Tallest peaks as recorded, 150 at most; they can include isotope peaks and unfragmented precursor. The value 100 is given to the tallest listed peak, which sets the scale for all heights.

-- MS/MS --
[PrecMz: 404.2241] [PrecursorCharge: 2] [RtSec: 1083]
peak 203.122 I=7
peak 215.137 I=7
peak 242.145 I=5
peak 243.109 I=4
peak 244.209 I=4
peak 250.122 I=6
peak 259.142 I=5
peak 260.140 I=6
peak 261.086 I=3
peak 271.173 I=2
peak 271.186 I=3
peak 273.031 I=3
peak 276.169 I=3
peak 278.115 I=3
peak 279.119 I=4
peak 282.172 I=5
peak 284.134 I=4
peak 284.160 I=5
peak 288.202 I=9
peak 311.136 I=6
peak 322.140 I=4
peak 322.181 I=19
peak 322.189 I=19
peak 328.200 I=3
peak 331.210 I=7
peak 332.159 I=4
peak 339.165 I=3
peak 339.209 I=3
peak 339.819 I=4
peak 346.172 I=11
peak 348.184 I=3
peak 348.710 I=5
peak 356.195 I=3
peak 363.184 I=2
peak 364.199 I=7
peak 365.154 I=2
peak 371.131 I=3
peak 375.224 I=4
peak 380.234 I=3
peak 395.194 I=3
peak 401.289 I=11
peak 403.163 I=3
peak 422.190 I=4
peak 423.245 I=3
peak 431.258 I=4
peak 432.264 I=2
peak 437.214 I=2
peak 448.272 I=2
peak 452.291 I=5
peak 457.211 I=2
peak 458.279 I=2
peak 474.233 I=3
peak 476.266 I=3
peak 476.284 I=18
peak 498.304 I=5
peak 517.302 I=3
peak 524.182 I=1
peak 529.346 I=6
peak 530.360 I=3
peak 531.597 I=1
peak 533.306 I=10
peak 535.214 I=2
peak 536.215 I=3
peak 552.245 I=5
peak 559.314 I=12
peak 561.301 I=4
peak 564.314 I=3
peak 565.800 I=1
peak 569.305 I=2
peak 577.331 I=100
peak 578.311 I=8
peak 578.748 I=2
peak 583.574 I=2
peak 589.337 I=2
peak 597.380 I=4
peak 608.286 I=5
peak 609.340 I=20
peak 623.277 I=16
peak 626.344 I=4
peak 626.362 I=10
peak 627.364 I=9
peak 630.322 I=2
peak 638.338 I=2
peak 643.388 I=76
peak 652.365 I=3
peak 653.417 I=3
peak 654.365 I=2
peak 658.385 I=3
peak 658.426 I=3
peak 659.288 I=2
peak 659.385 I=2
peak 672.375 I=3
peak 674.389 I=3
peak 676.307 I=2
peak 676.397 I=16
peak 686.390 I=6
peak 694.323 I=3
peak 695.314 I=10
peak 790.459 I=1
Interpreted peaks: 276.169 = y2 | 476.284 = y4 | 577.331 = y5 | 676.397 = y6 | 332.159 = b3 | 259.142 = y2-NH3 | 346.172 = y3-NH3 | 458.279 = y4-H2O | 559.314 = y5-H2O | 658.385 = y6-H2O | 203.122 = a2 | 659.385 = y6-H2O iso1
Sequence: MVTISTR
Confidence: 95%
Mods: none
Chemical formula: C33H62N10O11S
Theoretical neutral mass: 806.4320 Da
Mass error: +2.0 ppm
Intensity explained: 28%
Bond coverage: 4 of 6
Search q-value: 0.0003
Source protein: Hydrolase, TatD family (BruAb1_1002, Q57DD2)
Order not fixed by the main ion series: I4-S5, T6-R7

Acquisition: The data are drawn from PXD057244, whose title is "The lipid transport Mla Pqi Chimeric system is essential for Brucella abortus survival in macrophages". The material is from Brucella abortus. Experimental condition: material: cell lysate; extract: Strep-tag affinity pull-down of MpcA (MagStrep XT beads). The proteins had been digested by trypsin. Mass spectrometer: timsTOF Pro.